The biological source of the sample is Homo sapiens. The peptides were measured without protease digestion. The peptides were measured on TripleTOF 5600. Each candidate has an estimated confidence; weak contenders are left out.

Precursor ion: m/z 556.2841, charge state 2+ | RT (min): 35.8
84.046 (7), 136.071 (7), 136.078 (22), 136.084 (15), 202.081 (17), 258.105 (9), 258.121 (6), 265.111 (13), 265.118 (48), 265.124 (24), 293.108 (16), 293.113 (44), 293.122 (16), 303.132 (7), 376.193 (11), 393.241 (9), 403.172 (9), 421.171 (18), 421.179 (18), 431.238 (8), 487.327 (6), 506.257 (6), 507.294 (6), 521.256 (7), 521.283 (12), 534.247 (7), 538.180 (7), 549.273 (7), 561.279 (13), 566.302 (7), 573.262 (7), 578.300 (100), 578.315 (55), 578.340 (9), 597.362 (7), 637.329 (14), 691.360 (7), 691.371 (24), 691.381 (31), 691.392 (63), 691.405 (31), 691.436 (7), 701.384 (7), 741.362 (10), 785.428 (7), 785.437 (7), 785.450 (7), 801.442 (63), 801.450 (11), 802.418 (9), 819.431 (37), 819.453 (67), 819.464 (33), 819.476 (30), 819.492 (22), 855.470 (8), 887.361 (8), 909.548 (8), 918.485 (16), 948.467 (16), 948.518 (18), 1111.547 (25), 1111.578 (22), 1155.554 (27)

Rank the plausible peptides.
YEQLGQRAF
Estimated probability: 99%

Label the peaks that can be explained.
521.283 → y4
578.300 → y5
691.392 → y6
819.453 → y7
293.113 → b2
421.171 → b3
534.247 → b4
376.193 → y3-NH3
561.279 → y5-NH3
802.418 → y7-NH3
573.262 → b5-H2O
265.118 → a2
506.257 → a4
1111.547 → precursor
136.078 → Imm-Y

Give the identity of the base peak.
Ion y5 is the peak at m/z 578.300: the last 5 residues (GQRAF), charge 1+.

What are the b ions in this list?
b2, b3 and b4.

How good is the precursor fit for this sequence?
Theory gives m/z 556.2802; the error is then +7.0 ppm.

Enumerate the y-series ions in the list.
y4, y5, y6 and y7.